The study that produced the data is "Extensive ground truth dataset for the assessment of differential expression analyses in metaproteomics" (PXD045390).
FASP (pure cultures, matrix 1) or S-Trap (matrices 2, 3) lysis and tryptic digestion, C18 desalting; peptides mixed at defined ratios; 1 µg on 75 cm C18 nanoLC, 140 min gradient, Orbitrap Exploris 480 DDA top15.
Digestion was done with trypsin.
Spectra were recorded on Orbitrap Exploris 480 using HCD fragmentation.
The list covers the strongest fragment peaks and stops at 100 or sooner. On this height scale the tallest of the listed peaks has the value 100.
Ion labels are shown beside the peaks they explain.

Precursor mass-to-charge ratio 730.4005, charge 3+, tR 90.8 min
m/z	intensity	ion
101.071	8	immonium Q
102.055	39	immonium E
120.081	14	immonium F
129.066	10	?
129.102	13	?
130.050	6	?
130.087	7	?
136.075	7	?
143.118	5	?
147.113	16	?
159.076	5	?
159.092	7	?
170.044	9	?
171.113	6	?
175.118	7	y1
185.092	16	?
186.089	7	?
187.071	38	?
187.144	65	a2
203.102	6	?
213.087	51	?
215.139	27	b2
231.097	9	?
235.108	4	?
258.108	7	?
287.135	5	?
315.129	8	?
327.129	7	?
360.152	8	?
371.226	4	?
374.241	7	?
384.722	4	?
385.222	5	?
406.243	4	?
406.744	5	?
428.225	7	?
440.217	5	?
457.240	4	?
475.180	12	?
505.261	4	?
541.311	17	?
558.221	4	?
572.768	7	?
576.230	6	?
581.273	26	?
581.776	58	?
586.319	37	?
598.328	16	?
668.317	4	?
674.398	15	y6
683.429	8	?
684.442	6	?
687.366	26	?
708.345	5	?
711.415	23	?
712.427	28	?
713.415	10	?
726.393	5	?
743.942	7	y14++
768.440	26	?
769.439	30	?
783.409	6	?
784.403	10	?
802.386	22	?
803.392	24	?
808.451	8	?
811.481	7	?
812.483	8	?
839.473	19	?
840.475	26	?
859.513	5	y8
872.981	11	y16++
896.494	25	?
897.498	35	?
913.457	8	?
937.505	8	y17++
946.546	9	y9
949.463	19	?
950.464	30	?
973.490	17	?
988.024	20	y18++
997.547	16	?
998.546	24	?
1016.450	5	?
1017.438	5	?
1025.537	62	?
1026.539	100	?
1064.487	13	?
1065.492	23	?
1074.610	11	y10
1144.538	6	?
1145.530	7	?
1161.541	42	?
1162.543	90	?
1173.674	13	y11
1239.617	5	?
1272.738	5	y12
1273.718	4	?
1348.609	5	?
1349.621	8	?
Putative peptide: TLTEEETLVVQSGKPVGVFR - strong, 90%
Modified residues: none
Chemical formula: C97H161N25O32
Calculated monoisotopic mass: 2188.1739 Da
Precursor error: +2.6 ppm
Matched intensity: 16%
Bond coverage: 11 of 19
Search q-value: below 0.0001
Stretches of unproven order: T1-L2, T7-L8, G13-K14, P15-F19
Likely interfering peptide: GRDVIGLGAGEPDFDTPDNIK (3+), giving 147.113 [y1]; 374.241 [y3]; 428.225 [b4]; 541.311 [b5]; 586.319 [y5]; 598.328 [b6]; 687.366 [y6]; 711.415 [b7]; 768.440 [b8]; 839.473 [b9]; 896.494 [b10]; 949.463 [y8]; 1025.537 [b11]; 1064.487 [y9]; 1161.541 [y10]